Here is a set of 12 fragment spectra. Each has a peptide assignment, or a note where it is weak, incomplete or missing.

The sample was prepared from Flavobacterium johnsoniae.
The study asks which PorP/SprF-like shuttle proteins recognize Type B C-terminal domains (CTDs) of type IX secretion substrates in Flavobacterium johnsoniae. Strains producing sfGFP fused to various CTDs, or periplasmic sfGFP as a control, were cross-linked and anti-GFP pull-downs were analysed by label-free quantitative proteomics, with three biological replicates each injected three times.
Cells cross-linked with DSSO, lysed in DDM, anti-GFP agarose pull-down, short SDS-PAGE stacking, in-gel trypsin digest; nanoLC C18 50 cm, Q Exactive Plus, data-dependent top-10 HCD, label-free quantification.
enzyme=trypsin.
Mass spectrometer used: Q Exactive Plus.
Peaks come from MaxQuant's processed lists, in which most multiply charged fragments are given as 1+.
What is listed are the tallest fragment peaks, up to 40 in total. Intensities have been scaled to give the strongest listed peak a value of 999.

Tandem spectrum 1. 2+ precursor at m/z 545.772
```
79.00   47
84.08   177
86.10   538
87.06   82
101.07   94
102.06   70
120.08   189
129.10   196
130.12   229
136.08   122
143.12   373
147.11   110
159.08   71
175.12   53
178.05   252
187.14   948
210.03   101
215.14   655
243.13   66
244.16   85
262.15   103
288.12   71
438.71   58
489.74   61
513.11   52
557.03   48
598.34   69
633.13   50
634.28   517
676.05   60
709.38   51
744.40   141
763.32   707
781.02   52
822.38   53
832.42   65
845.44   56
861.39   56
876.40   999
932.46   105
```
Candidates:
1. TLLEGE(+57.02)ESR (0.35)
2. TLLEGEE(+57.02)SR (0.35)
Too few site-determining ions to place the modification firmly.
Explained peaks under the best match: {"876.40": "y7", "187.14": "a2", "763.32": "y6", "215.14": "b2", "86.10": "imm(L/I)", "634.28": "y5", "262.15": "y2", "102.06": "imm(E)", "243.13": "LE internal", "438.71": "y7++", "175.12": "y1"}

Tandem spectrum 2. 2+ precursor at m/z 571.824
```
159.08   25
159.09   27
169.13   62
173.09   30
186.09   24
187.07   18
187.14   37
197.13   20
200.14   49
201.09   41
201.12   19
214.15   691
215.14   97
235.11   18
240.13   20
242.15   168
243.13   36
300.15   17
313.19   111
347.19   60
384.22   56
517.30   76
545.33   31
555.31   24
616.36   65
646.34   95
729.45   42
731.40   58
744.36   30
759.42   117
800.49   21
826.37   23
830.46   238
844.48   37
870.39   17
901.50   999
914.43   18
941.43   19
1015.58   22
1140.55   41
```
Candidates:
1. (+57.02)-AIAAIEGIAEK (0.65)
Explained peaks: {"901.50": "y9", "214.15": "a2", "830.46": "y8", "242.15": "b2", "759.42": "y7", "313.19": "b3", "215.14": "IE-CO internal", "646.34": "y6", "517.30": "y5", "347.19": "y3", "384.22": "b4", "201.09": "AE internal", "243.13": "IE internal", "173.09": "AE-CO internal", "159.08": "EG-CO internal", "187.07": "EG internal", "300.15": "IEG internal"}

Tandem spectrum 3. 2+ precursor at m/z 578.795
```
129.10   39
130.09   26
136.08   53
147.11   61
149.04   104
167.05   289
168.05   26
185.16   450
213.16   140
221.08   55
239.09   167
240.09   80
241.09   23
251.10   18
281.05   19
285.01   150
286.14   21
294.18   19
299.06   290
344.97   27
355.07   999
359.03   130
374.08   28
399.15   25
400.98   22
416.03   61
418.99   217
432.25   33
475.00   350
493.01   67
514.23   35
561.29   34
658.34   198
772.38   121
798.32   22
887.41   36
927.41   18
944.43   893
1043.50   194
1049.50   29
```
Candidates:
1. IVGDNPED(+57.02)IK (0.70)
Explained peaks: {"944.43": "y8", "185.16": "a2", "658.34": "y5", "1043.50": "y9", "213.16": "b2", "772.38": "y6", "147.11": "y1", "129.10": "y1-H2O", "887.41": "y7", "432.25": "y3", "130.09": "y1-NH3", "399.15": "PED(+57.02) internal", "927.41": "y8-NH3"}

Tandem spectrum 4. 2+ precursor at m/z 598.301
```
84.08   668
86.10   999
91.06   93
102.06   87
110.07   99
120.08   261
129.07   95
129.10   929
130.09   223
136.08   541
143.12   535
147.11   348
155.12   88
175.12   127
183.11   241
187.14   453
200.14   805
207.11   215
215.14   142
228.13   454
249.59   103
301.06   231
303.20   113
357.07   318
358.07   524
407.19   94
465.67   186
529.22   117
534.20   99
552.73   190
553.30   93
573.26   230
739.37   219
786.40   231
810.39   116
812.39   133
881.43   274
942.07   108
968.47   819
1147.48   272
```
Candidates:
1. NLSAAADSYK(+27.99)K (0.75)
2. NLSAAADS(+27.99)YKK (0.15)
Too few site-determining ions to place the modification firmly.
Explained peaks under the best match: {"86.10": "imm(L/I)", "129.10": "y1-H2O", "968.47": "y9", "200.14": "a2", "84.08": "imm(K-NH3)", "136.08": "imm(Y)", "228.13": "b2", "147.11": "y1", "881.43": "y8", "130.09": "y1-NH3", "739.37": "y6", "810.39": "y7", "303.20": "y2", "553.30": "y4"}

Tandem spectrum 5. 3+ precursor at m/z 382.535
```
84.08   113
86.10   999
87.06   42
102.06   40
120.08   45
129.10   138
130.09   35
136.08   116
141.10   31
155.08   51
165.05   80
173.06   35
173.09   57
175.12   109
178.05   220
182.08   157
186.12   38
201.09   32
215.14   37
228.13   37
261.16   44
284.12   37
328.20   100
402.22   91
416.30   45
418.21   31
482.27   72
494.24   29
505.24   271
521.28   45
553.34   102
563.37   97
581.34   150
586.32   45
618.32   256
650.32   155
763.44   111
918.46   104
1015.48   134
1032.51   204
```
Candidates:
1. INDK(+57.02)LSQDR (0.50)
2. IND(+57.02)KLSQDR (0.20)
Too few site-determining ions to place the modification firmly.
Explained peaks under the best match: {"86.10": "imm(L/I)", "505.24": "y4", "618.32": "y5", "1032.51": "y8", "1015.48": "y8-NH3", "175.12": "y1", "918.46": "y7", "402.22": "y6++", "87.06": "imm(N)", "228.13": "b2", "418.21": "y3"}

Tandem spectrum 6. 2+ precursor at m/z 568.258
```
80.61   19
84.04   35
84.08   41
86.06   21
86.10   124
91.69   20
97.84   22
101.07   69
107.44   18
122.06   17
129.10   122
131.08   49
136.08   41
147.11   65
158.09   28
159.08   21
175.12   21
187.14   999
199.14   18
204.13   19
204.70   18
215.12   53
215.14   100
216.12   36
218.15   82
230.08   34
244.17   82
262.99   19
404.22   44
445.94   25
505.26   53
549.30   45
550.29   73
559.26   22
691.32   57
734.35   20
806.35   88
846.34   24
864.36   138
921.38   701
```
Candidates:
1. TIDDE(+57.02)TGEAK (0.70)
Explained peaks: {"187.14": "a2", "921.38": "y8", "86.10": "imm(L/I)", "129.10": "y1-H2O", "215.14": "b2", "806.35": "y7", "218.15": "y2", "147.11": "y1", "691.32": "y6", "505.26": "y5", "131.08": "TG-CO internal", "404.22": "y4", "84.08": "imm(K-NH3)", "84.04": "imm(E-H2O)", "559.26": "p-H2O++", "159.08": "TG internal"}

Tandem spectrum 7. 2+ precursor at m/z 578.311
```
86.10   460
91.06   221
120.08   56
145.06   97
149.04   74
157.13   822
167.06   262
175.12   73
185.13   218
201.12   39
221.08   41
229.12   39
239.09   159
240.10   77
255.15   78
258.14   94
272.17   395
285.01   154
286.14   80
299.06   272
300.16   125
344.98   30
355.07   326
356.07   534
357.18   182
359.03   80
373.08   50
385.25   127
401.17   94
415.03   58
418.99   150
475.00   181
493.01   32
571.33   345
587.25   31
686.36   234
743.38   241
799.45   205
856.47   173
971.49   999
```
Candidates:
1. AID(+57.02)LDWIPR (0.40)
2. AIDLD(+57.02)WIPR (0.30)
Too few site-determining ions to place the modification firmly.
Explained peaks under the best match: {"971.49": "y7", "157.13": "a2", "86.10": "imm(L/I)", "272.17": "y2", "571.33": "y4", "686.36": "y5", "185.13": "b2", "799.45": "y6", "357.18": "b3", "385.25": "y3", "258.14": "ID(+57.02)-CO internal", "401.17": "D(+57.02)LD internal", "286.14": "ID(+57.02) internal", "255.15": "y2-NH3", "175.12": "y1", "201.12": "LD-CO internal", "229.12": "LD internal", "587.25": "D(+57.02)LDW internal"}

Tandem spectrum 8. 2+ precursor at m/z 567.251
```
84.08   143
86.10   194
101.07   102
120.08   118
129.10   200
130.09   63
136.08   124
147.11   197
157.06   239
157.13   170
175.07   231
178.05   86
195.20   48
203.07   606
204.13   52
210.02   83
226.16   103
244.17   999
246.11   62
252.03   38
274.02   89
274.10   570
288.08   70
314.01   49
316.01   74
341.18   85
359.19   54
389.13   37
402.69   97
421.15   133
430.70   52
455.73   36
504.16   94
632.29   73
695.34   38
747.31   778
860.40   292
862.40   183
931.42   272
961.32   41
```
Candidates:
1. SDAIDD(+57.02)TDPK (0.65)
2. SDAID(+57.02)DTDPK (0.05)
Too few site-determining ions to place the modification firmly.
Explained peaks under the best match: {"244.17": "y2", "747.31": "y6", "203.07": "b2", "274.10": "b3", "860.40": "y7", "175.07": "a2", "129.10": "y1-H2O", "147.11": "y1", "86.10": "imm(L/I)", "84.08": "imm(K-NH3)", "226.16": "y2-H2O", "504.16": "DD(+57.02)TD internal", "341.18": "y3-H2O", "632.29": "y5", "288.08": "DD(+57.02) internal", "130.09": "y1-NH3", "246.11": "a3", "359.19": "y3", "430.70": "y7++"}

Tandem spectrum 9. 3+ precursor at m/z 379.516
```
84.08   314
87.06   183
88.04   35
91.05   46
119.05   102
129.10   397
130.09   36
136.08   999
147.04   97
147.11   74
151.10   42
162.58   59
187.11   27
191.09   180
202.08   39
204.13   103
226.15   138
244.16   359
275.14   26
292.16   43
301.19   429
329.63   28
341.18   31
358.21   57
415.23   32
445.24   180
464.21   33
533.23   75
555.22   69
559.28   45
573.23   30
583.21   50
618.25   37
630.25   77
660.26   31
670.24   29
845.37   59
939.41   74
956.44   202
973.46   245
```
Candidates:
1. YKD(+57.02)NNSNPK (0.90)
Mods: carbamidomethylation on D3
Explained peaks: {"136.08": "imm(Y)", "129.10": "y1-H2O", "244.16": "y2", "84.08": "imm(K-NH3)", "973.46": "y8", "956.44": "y8-NH3", "87.06": "imm(N)", "445.24": "y4", "226.15": "y2-H2O", "147.11": "y1", "845.37": "y7", "358.21": "y3", "559.28": "y5", "292.16": "b2", "202.08": "NS internal", "130.09": "y1-NH3", "464.21": "b3", "341.18": "y3-NH3", "275.14": "b2-NH3"}

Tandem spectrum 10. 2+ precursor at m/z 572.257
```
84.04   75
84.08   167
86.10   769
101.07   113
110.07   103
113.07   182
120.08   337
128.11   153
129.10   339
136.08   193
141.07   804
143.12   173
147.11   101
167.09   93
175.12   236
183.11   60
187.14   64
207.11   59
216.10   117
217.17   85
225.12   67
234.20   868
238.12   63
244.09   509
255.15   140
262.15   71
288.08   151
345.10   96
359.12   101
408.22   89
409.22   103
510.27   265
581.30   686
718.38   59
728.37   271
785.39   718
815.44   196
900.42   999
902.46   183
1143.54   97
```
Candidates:
1. AD(+57.02)DGFATAYR (0.55)
2. (+57.02)-ADDGFATAYR (0.20)
Too few site-determining ions to place the modification firmly.
Explained peaks under the best match: {"900.42": "y8", "785.39": "y7", "581.30": "y5", "244.09": "b2", "120.08": "imm(F)", "728.37": "y6", "510.27": "y4", "175.12": "y1", "136.08": "imm(Y)", "288.08": "D(+57.02)D internal", "216.10": "a2", "409.22": "y3", "359.12": "b3", "345.10": "D(+57.02)DG internal"}

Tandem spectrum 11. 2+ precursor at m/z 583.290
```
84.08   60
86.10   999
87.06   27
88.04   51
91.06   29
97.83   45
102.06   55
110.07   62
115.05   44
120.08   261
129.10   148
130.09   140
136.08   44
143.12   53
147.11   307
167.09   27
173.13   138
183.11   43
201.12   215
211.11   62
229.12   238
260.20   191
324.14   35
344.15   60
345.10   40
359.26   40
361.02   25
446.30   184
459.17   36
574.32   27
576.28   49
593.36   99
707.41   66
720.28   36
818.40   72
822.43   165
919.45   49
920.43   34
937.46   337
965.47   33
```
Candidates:
1. S(+27.99)LDDNFSVIK (0.60)
2. (+27.99)-SLDDNFSVIK (0.20)
Too few site-determining ions to place the modification firmly.
Explained peaks under the best match: {"86.10": "imm(L/I)", "937.46": "y8", "147.11": "y1", "120.08": "imm(F)", "229.12": "b2", "201.12": "a2", "260.20": "y2", "446.30": "y4", "822.43": "y7", "129.10": "y1-H2O", "130.09": "y1-NH3", "593.36": "y5", "707.41": "y6", "211.11": "b2-H2O", "344.15": "b3", "84.08": "imm(K-NH3)", "88.04": "a1", "919.45": "y8-H2O", "345.10": "DDN internal", "359.26": "y3", "459.17": "b4", "720.28": "b6", "920.43": "y8-NH3", "87.06": "imm(N)"}

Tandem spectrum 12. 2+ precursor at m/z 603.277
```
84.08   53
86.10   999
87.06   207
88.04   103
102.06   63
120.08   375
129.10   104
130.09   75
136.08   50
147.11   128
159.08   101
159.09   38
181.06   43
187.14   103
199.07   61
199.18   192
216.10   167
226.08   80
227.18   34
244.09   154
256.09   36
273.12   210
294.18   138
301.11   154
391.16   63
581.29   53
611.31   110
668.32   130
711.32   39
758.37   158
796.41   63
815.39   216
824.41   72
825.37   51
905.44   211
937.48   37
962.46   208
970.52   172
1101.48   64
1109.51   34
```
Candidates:
1. NEFFSTE(+57.02)FK (0.75)
Explained peaks: {"120.08": "imm(F)", "815.39": "y6", "962.46": "y7", "87.06": "a1", "216.10": "a2", "244.09": "b2", "294.18": "y2", "668.32": "y5", "147.11": "y1", "129.10": "y1-H2O", "226.08": "b2-H2O", "130.09": "y1-NH3", "102.06": "imm(E)", "391.16": "b3", "84.08": "imm(K-NH3)", "581.29": "y4"}